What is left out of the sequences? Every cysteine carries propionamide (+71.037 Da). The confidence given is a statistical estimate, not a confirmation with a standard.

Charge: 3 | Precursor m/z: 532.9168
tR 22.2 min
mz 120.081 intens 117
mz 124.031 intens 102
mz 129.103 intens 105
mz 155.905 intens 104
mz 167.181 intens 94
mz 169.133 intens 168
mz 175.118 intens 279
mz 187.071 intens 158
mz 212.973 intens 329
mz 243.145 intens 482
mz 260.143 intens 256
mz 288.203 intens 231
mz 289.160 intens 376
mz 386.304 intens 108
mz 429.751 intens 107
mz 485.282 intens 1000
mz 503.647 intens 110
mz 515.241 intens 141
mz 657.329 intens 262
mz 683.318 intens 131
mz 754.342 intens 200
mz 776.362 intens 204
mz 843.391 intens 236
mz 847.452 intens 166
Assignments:
  175.12 y1
  289.16 y3
  485.28 y5
  243.15 y5^2
  657.33 y7
  843.39 y9
  754.34 b8
  187.07 internal GE
Peptide call: ERGPGEGAGEGDPVGGR
Conf.: 0.90
Could also be: none
Mass error: -0.2 ppm
Intensity explained: 55%
Protein's organism: Bos taurus
Measured neutral mass: 1595.729 Da

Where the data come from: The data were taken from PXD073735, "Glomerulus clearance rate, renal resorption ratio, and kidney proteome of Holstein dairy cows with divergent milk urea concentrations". The sample was prepared from Bos taurus. The study asks why Holstein dairy cows with high milk urea concentrations have lower renal clearance of urea, uric acid and creatinine. It compares renal clearance and the kidney cortex and medulla proteome of 9 high-milk-urea cows with 9 low-milk-urea cows kept on the same diet. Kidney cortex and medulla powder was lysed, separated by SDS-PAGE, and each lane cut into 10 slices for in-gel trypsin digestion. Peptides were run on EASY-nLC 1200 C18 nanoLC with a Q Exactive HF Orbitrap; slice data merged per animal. Sample details: strain: German Holstein; material: kidney cortex and medulla; medium: total mixed ration, 15% crude protein. Cleaved with trypsin. The mass spectrometer was Q Exactive HF.